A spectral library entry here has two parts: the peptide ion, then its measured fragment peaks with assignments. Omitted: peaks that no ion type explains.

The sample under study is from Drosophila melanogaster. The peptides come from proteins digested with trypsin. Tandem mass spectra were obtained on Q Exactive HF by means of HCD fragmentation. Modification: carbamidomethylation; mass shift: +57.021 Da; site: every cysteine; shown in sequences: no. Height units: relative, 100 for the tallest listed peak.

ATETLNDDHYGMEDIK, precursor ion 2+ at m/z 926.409
- 129.10: 55 = y1-H2O
- 130.09: 42 = y1-NH3
- 145.10: 8 = a2
- 147.11: 72 = y1
- 155.08: 36 = b2-H2O
- 173.09: 16 = b2
- 231.10: 9 = int. TE
- 242.19: 9 = y2-H2O
- 260.20: 100 = y2
- 284.12: 28 = b3-H2O
- 375.23: 9 = y3
- 385.17: 33 = b4-H2O
- 403.18: 28 = b4
- 498.26: 10 = b5-H2O
- 692.33: 53 = y6
- 725.32: 10 = y12(2+)
- 831.86: 9 = y14-NH3(2+)
- 855.40: 38 = y7
- 992.45: 38 = y8
- 997.42: 15 = b9
- 1107.48: 29 = y9
- 1160.48: 11 = b10
- 1217.51: 9 = b11
- 1222.50: 14 = y10
- 1336.54: 53 = y11
- 1449.64: 32 = y12
- 1592.61: 50 = b14
Confidence: confident, 99%

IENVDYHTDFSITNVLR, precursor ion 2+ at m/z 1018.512
- 175.12: 38 = y1
- 186.12: 8 = int. NV-CO
- 214.12: 6 = int. NV
- 215.14: 15 = a2
- 243.13: 37 = b2
- 244.09: 5 = int. EN
- 288.20: 8 = y2
- 301.13: 9 = int. YH
- 329.15: 18 = int. NVD
- 357.18: 34 = b3
- 428.25: 16 = int. ITNV
- 554.25: 5 = b5-NH3
- 571.27: 22 = b5
- 602.37: 24 = y5
- 642.84: 18 = y11-H2O(2+)
- 651.84: 16 = y11(2+)
- 715.45: 8 = y6
- 724.37: 9 = y12-H2O(2+)
- 733.37: 4 = y12(2+)
- 734.35: 5 = b6
- 782.39: 6 = y13-NH3(2+)
- 802.48: 23 = y7
- 843.40: 16 = a7
- 871.39: 16 = b7
- 888.92: 4 = y15-NH3(2+)
- 897.44: 21 = y15(2+)
- 949.54: 55 = y8
- 972.44: 8 = b8
- 1009.50: 28 = precursor-H2O(2+)
- 1064.59: 48 = y9
- 1147.61: 4 = y10-H2O
- 1165.62: 100 = y10
- 1285.67: 5 = y11-NH3
- 1302.69: 80 = y11
- 1465.76: 33 = y12
- 1580.78: 49 = y13
Confidence: confident, 99%

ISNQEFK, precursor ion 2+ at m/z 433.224
- 84.04: 3 = imm. E-H2O
- 84.08: 9 = imm. K-NH3
- 86.10: 100 = imm. L/I
- 87.06: 2 = imm. N
- 101.07: 1 = imm. Q
- 120.08: 1 = imm. F
- 129.10: 12 = y1-H2O
- 130.09: 6 = y1-NH3
- 147.11: 10 = y1
- 173.13: 9 = a2
- 201.12: 5 = b2
- 243.11: 3 = int. NQ
- 258.11: 1 = int. QE
- 294.18: 6 = y2
- 330.14: 3 = int. SNQ
- 372.15: 3 = int. NQE
- 405.22: 1 = y3-H2O
- 423.23: 1 = y3
- 459.18: 3 = int. SNQE
- 534.26: 3 = y4-NH3
- 551.28: 1 = y4
- 665.33: 3 = y5
- 752.36: 6 = y6
Confidence: confident, 99%

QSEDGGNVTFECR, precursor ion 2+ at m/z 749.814
- 120.08: 6 = imm. F
- 158.09: 5 = y1-NH3
- 173.13: 45 = int. VT-CO
- 175.12: 28 = y1
- 188.10: 8 = a2
- 198.09: 25 = b2-H2O
- 199.07: 16 = b2-NH3
- 201.12: 18 = int. VT
- 216.10: 15 = b2
- 245.08: 8 = int. ED
- 318.12: 8 = y2-NH3
- 327.13: 14 = b3-H2O
- 328.11: 7 = b3-NH3
- 335.15: 47 = y2
- 344.12: 5 = int. DGGN
- 345.14: 6 = b3
- 442.15: 23 = b4-H2O
- 443.15: 8 = b4-NH3
- 464.19: 33 = y3
- 500.16: 8 = b5-NH3
- 557.19: 10 = b6-NH3
- 611.26: 46 = y4
- 670.25: 5 = b7-H2O
- 671.23: 8 = b7-NH3
- 695.29: 6 = y5-NH3
- 712.31: 100 = y5
- 740.81: 54 = precursor-H2O(2+)
- 770.30: 13 = b8-NH3
- 811.38: 35 = y6
- 925.42: 18 = y7
- 982.44: 22 = y8
- 1022.44: 9 = y9-NH3
- 1039.47: 67 = y9
- 1154.49: 36 = y10
- 1283.53: 24 = y11
- 1370.56: 11 = y12
Confidence: confident, 99%

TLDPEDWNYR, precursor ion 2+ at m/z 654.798
- 136.08: 5 = imm. Y
- 175.12: 12 = y1
- 185.09: 5 = int. DP-CO
- 187.14: 100 = a2
- 199.11: 6 = int. PE-CO
- 201.12: 2 = int. LD-CO
- 213.09: 2 = int. DP
- 215.14: 24 = b2
- 227.10: 3 = int. PE
- 229.12: 2 = int. LD
- 312.15: 1 = b3-H2O
- 330.17: 13 = b3
- 338.18: 2 = y2
- 342.13: 7 = int. DPE
- 452.23: 3 = y3
- 481.22: 2 = y7-H2O(2+)
- 490.22: 19 = y7(2+)
- 638.31: 25 = y4
- 753.33: 24 = y5
- 882.38: 15 = y6
- 979.43: 73 = y7
Confidence: confident, 99%

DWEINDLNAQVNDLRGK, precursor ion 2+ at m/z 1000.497
- 147.11: 8 = y1
- 159.09: 5 = imm. W
- 230.08: 6 = int. ND
- 274.12: 46 = a2
- 284.10: 20 = b2-H2O
- 302.11: 79 = b2
- 316.13: 6 = int. WE
- 343.16: 16 = int. IND
- 360.23: 10 = y3
- 431.16: 100 = b3
- 472.20: 7 = int. EIND
- 473.32: 49 = y4
- 544.24: 11 = b4
- 588.35: 9 = y5
- 614.34: 6 = y11(2+)
- 702.39: 34 = y6
- 728.88: 10 = y13(2+)
- 756.28: 5 = b6-NH3
- 773.31: 11 = b6
- 785.42: 15 = y14(2+)
- 801.46: 34 = y7
- 849.94: 7 = y15(2+)
- 886.39: 19 = b7
- 912.49: 10 = y8-NH3
- 929.52: 27 = y8
- 942.97: 6 = y16(2+)
- 983.52: 5 = y9-NH3
- 991.98: 10 = precursor-NH3(2+)
- 1071.47: 5 = b9
- 1097.56: 12 = y10-NH3
- 1114.60: 66 = y10
- 1210.65: 7 = y11-NH3
- 1227.68: 42 = y11
- 1325.67: 9 = y12-NH3
- 1342.70: 28 = y12
- 1439.72: 19 = y13-NH3
- 1456.75: 69 = y13
- 1552.80: 8 = y14-NH3
- 1569.84: 21 = y14
- 1698.87: 7 = y15
Confidence: confident, 99%